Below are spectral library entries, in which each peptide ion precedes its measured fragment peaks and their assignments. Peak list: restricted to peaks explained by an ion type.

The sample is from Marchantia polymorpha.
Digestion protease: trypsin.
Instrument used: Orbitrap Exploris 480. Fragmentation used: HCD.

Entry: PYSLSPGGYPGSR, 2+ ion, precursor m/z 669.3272
mz:136.08 int:172 assignment:imm Y
mz:155.08 int:46 assignment:internal PG
mz:157.10 int:29 assignment:internal SP-CO
mz:175.12 int:70 assignment:y1
mz:185.09 int:43 assignment:internal SP
mz:201.12 int:45 assignment:internal SL
mz:233.13 int:500 assignment:a2
mz:251.10 int:44 assignment:internal YS
mz:261.12 int:269 assignment:b2
mz:288.15 int:40 assignment:internal SLS
mz:330.14 int:173 assignment:b3-H2O
mz:348.15 int:330 assignment:b3
mz:395.69 int:55 assignment:y8²⁺
mz:399.20 int:85 assignment:y4-NH3
mz:416.22 int:112 assignment:y4
mz:433.24 int:53 assignment:a4
mz:443.23 int:76 assignment:b4-H2O
mz:461.24 int:27 assignment:b4
mz:530.26 int:47 assignment:b5-H2O
mz:548.27 int:31 assignment:b5
mz:636.31 int:26 assignment:y6
mz:693.33 int:98 assignment:y7
mz:772.37 int:28 assignment:y8-H2O
mz:773.36 int:42 assignment:y8-NH3
mz:790.38 int:999 assignment:y8
mz:859.41 int:42 assignment:y9-H2O
mz:877.41 int:538 assignment:y9
mz:990.50 int:165 assignment:y10
mz:1059.53 int:32 assignment:y11-H2O
mz:1077.53 int:477 assignment:y11
mz:1240.59 int:160 assignment:y12
Estimated probability: 0.99